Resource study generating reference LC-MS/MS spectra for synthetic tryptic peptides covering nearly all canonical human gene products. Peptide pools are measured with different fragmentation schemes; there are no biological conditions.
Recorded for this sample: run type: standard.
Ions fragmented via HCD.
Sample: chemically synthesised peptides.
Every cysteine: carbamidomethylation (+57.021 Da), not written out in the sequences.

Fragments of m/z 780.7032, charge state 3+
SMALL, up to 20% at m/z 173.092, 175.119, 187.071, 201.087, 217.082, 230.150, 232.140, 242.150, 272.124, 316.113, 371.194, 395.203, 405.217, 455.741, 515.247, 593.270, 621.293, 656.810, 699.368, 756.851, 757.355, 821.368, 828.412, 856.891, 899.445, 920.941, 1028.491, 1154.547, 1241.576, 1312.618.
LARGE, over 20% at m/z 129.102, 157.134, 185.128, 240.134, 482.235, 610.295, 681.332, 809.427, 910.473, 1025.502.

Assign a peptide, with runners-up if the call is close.
ALGEEKAEAEASEDTKAQSYGR
Confidence: 0.99

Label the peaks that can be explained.
y6 681.332, a2 157.134, y5 610.295, y4 482.235, y8 910.473, b2 185.128, y7 809.427, y9 1025.502, y11 1241.576, internal AE 201.087, internal GE 187.071, b3 242.150, y8++ 455.741, y12 1312.618, y7++ 405.217, y16++ 856.891, y10 1154.547, internal AEA 272.124, internal GEE 316.113, y1 175.119, y3 395.203, b7 699.368, y12++ 656.810, internal TK 230.150, y5-NH3 593.270, y14++ iso1 757.355, y11++ 621.293, b8 828.412, y2 232.140, y14++ 756.851, internal SE 217.082, b9 899.445, b10 1028.491, y17++ 920.941, internal AE-CO 173.092, b4 371.194, y15++ 821.368

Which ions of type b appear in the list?
b2, b3, b4, b7, b8, b9 and b10.